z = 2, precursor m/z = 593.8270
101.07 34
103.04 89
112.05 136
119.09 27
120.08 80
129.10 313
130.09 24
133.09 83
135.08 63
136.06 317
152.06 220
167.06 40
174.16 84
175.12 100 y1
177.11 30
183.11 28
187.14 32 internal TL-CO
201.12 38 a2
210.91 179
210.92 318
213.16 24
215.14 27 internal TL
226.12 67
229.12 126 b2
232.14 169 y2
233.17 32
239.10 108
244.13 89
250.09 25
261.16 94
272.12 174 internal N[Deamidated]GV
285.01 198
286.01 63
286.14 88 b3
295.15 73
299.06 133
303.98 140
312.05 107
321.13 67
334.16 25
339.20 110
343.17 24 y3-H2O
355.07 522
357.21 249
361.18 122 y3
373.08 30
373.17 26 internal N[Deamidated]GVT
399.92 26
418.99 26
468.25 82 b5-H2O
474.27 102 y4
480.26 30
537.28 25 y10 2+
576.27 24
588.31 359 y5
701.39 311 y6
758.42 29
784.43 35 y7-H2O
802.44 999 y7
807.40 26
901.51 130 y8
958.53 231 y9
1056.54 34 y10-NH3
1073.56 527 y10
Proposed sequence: LN[Deamidated]GVTLNLEGR 0.99
Modified residues: deamidation on N2
Formula: C50H87N15O18
Calculated mass: 1185.6354 Da
Matched intensity: 46%
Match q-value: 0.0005
Protein's organism: Mus musculus
Order taken from the database: none

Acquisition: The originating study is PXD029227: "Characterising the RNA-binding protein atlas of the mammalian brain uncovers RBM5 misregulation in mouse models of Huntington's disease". Source species: Mus musculus. Recorded for this sample: material: brain hemisphere dissociated cells; genotype: wild type (R6/2 littermate); treatment: not cross-linked; extract: oligo(dT) pull-down of RNA-bound peptides; method: Q Exactive HF, C18 nanoLC, DDA. The digestion used trypsin. Peptides were fragmented with HCD.